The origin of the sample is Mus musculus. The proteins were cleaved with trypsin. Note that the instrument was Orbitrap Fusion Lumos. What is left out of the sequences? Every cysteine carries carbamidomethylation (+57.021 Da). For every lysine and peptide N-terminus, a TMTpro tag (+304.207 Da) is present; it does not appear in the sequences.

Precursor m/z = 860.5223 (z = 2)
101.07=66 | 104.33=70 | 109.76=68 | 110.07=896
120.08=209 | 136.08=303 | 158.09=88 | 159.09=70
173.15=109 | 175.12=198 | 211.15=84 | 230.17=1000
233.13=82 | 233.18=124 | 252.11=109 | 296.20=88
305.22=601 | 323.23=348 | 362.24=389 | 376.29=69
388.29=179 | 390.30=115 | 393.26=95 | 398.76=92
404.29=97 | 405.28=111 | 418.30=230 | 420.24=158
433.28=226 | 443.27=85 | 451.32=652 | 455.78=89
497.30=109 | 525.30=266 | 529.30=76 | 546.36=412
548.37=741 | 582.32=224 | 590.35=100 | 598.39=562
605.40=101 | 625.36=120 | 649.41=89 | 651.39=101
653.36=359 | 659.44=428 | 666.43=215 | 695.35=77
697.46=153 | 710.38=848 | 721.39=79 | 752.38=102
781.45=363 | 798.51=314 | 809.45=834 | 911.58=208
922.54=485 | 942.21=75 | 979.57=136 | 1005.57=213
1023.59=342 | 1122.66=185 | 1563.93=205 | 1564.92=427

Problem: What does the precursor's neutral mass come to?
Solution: It comes to 1719.030 Da, via (m/z − 1.00728) × 2.

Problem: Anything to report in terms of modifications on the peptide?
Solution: Modifications to report: none.

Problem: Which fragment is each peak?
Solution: 451.32: y(1) | 598.39: y(2) | 697.46: y(3) | 798.51: y(4) | 911.58: y(5) | 362.24: b(1) | 525.30: b(2) | 582.32: b(3) | 653.36: b(4) | 710.38: b(5) | 809.45: b(6) | 922.54: b(7) | 1023.59: b(8) | 1122.66: b(9) | 1005.57: b(8)-18 | 497.30: a(2) | 781.45: a(6) | 120.08: imm(F) | 136.08: imm(Y) | 305.22: cleaved tag

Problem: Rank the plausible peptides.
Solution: GYGAGVITVFK
Estimated probability: 99%

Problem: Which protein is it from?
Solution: ADP-ribosylhydrolase ARH3 (Adprs, Q8CG72), residues 121 to 131.

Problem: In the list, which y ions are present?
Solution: y1, y2, y3, y4 and y5.

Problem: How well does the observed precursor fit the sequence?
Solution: The theoretical m/z is 860.5181, which gives an error of +4.9 ppm.

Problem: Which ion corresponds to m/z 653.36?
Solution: mz=653.36; ion=b(4); description=the first 4 residues (GYGA), charge 1+